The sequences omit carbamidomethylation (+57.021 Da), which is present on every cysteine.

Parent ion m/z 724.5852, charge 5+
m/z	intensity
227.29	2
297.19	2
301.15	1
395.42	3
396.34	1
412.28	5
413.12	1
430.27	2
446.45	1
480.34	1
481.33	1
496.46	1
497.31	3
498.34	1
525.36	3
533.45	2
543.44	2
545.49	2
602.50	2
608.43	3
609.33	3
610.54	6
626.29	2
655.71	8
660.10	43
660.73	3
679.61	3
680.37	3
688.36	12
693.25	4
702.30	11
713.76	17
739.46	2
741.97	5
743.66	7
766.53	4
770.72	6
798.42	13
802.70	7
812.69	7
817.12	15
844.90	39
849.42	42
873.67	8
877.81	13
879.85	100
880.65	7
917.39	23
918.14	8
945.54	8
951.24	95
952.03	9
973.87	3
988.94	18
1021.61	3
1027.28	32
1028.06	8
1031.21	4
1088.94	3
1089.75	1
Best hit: ILEGQDITLPELGRELENITGHTIADSTGEIKR 99%
Molecular formula: C155H260N44O55
Calculated monoisotopic mass: 3617.8901 Da
Explained intensity: 45%
Cleavages seen: 5 of 32
From protein: Uncharacterized protein (NWMN_0647, A0A0H3K6N5)
Neutral mass: 3617.890 Da
Residues the ladder does not order: I1-Q5, P10-R33
Fragment ions:
798.42 y22-H2O+++ or y22-NH3+++
873.67 y24-H2O+++
879.85 y24+++
917.39 y25+++
951.24 y26+++
988.94 y27+++
1027.28 y28+++

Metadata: Sampled organism(s): Staphylococcus aureus subsp. aureus str. Newman. Conditions of this sample: strain: Newman; material: cells; medium: chemically defined medium without methionine; treatment: methionine addition after methionine deprivation; dose: 10 mM methionine. The digest was prepared with trypsin. The fragment scans are low resolution (about ±0.5 m/z).